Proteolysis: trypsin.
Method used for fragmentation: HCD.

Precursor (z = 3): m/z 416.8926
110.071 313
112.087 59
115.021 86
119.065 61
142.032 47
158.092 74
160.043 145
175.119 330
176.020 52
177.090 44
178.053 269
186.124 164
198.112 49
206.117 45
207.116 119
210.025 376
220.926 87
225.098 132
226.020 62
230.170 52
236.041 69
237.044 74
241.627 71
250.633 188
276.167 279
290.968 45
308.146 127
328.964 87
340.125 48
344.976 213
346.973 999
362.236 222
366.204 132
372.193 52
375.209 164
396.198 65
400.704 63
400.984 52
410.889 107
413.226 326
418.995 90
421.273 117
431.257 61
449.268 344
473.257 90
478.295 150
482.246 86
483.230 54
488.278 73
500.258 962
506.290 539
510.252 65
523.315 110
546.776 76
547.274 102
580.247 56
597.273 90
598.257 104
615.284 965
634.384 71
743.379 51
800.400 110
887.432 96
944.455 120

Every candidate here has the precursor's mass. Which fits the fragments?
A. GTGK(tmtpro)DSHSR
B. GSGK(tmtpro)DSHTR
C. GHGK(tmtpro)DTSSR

Final answer: B, GSGK(tmtpro)DSHTR.

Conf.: firm
Fragment assignments: H immonium 110.071; R-17 immonium 112.087; y1-17 158.092; y1 175.119; y3-18^2+ 198.112; y3^2+ 207.116; SH internal 225.098; y4-18^2+ 241.627; y4^2+ 250.633; y2 276.167; y5^2+ 308.146; DSH internal 340.125; b5-18^2+ 366.204; b5^2+ 375.209; y3-17 396.198; p-18^3+ 410.889; y3 413.226; y4-18 482.246; y4-17 483.230; y4 500.258; y5-18 597.273; y5-17 598.257; y5 615.284; b4 634.384